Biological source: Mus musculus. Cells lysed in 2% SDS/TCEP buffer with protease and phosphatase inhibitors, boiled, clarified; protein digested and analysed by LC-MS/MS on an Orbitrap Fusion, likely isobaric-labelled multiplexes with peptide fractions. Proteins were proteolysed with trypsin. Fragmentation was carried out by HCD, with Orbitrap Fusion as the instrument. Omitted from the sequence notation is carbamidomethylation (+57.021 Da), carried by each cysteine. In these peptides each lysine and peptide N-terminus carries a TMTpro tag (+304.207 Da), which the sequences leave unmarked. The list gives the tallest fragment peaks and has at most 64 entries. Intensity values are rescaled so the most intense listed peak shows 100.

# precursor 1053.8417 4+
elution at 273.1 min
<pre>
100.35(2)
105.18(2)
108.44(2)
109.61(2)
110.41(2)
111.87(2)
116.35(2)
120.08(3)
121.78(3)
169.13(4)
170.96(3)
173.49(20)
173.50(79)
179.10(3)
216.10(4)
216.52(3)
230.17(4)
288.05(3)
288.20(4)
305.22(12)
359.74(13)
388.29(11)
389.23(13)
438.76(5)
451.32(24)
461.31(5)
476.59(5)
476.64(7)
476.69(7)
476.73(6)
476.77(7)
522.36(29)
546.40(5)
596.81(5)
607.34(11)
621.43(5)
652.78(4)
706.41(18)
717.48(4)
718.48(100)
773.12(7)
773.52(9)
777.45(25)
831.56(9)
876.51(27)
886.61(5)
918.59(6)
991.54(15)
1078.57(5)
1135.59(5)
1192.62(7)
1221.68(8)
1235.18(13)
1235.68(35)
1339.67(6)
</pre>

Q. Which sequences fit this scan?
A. STNVAVDSGGFDELGGLLKPTVASQNQSLPVAK
Confidence: confident, 99%

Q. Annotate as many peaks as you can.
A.
120.08,immonium F
216.10,internal TN
305.22,cleaved tag
359.74,y4^2+
451.32,y1
522.36,y2
546.40,internal LK
607.34,b3
621.43,y3
706.41,b4
718.48,y4
777.45,b5
831.56,y5
876.51,b6
918.59,y6
991.54,b7
1078.57,b8
1135.59,b9
1192.62,b10
1235.18,b19^2+
1235.68,b19^2+ 13C

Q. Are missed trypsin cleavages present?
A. No site was missed.

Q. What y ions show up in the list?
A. y1, y2, y3, y4, y5 and y6.

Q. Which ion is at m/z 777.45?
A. m/z 777.45: b5, the first 5 residues (STNVA), charge 1+.